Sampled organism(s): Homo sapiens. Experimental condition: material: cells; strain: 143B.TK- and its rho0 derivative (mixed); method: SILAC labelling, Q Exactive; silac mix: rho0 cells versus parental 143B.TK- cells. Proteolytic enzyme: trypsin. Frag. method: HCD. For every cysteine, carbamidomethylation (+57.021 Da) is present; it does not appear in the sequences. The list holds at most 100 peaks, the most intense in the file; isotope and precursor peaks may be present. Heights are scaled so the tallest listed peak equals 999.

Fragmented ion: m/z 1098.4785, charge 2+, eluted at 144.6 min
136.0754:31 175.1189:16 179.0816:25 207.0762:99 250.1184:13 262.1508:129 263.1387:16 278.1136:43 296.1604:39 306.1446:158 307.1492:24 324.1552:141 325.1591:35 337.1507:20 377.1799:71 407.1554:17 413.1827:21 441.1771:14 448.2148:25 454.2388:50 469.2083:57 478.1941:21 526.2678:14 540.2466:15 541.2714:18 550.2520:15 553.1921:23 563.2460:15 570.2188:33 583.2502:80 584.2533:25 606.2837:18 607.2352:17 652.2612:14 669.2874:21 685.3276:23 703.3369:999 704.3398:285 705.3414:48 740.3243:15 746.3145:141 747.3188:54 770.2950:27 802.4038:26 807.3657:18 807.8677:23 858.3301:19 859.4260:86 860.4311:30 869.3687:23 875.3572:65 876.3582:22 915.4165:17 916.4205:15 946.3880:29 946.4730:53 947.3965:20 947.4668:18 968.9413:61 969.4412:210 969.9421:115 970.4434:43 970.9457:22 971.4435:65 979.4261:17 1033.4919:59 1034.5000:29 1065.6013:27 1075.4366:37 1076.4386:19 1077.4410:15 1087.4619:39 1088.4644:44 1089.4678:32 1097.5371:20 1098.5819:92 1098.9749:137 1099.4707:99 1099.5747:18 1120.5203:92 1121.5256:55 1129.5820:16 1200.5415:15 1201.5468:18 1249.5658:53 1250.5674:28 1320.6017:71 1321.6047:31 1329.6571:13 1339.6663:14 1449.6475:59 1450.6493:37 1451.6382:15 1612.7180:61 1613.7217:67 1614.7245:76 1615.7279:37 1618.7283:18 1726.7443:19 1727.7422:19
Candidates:
- [+42.0106]-YTYNYEAESSSGVPGTADSR	highly likely, 90%
Mods: acetylation on the N-terminus; Calculated mass: 2194.9291 Da; Mass error: +6.1 ppm; From protein: Apolipoprotein B-100 (APOB, P04114); Species: Homo sapiens; Precursor neutral mass: 2194.942 Da
Ions assigned: y7+ (703.3369) | y7+ isotope (704.3398) | y2+ (262.1508) | y12+ (1120.5203) | y9+ (859.4260) | y16+ 2nd isotope (1614.7245) | y14+ (1320.6017) | y3+ (377.1799) | y16+ isotope (1613.7217) | y16+ (1612.7180) | y11+ (1033.4919) | y15+ (1449.6475) | y12+ isotope (1121.5256) | y13+ (1249.5658) | y7+ 2nd isotope (705.3414) | internal YN (278.1136) | y15+ isotope (1450.6493) | y16+ 3rd isotope (1615.7279) | internal YNYE (570.2188) | y14+ isotope (1321.6047) | imm(Y) (136.0754) | y9+ isotope (860.4311) | y11+ isotope (1034.5000) | y13+ isotope (1250.5674) | y8+ (802.4038) | y4+ (448.2148) | y7-H2O+ (685.3276) | internal NYEA (478.1941) | y17+ isotope (1727.7422) | b6-H2O+ (858.3301) | y17+ (1726.7443) | y6+ (606.2837) | internal NYE (407.1554) | y1+ (175.1189) | internal YNY (441.1771) | internal YN-CO (250.1184)